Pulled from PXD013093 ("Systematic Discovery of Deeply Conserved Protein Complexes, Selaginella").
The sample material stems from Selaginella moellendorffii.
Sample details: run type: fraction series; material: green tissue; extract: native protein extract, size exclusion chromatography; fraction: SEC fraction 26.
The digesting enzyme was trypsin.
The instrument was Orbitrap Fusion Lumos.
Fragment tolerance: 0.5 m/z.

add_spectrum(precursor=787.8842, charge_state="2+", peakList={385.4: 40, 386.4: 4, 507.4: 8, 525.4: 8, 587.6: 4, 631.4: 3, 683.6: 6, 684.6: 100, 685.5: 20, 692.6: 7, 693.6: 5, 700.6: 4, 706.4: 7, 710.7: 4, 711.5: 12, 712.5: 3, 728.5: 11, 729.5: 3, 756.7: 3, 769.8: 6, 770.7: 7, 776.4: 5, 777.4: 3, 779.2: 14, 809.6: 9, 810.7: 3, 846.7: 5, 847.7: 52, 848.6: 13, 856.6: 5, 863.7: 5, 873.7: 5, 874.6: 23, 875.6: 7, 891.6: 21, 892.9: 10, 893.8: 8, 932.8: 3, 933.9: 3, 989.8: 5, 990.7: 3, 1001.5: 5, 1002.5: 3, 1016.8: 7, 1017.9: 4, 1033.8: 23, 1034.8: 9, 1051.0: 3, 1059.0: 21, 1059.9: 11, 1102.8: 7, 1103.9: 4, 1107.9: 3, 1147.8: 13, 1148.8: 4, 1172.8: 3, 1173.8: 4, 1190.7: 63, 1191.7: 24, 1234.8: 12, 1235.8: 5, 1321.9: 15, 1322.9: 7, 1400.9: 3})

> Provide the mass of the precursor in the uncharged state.
1573.754 Da, where the mass equals 2 times (m/z − 1.00728).

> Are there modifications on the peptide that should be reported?
No, there is none to report.

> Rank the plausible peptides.
1. PGVSSNWYPSDPLR [99%]

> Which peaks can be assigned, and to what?
ion	m/z
y3	385.4
y5	587.6
y6	684.6
y7	847.7
y8	1033.8
y9	1147.8
y10	1234.8
y11	1321.9
b7	728.5
b8	891.6
b11	1190.7
b13	1400.9
b6-17	525.4
b7-17	711.5
b8-18	873.7
b8-17	874.6
b11-18	1172.8
a8	863.7
precursor-18^2	779.2
y3 M+1	386.4
y6 M+1	685.5
b7-17 M+1	712.5
b7 M+1	729.5
y7 M+1	848.6
b8-17 M+1	875.6
y8 M+1	1034.8
y9 M+1	1148.8
b11 M+1	1191.7
y10 M+1	1235.8
y11 M+1	1322.9

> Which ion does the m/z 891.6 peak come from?
m/z 891.6 is due to b8, that is, the first 8 residues (PGVSSNWY), charge 1+.

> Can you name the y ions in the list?
y3, y5, y6, y7, y8, y9, y10 and y11.

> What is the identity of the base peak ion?
The ion y6 accounts for m/z 684.6: the last 6 residues (PSDPLR), charge 1+.

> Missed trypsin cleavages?
There are none.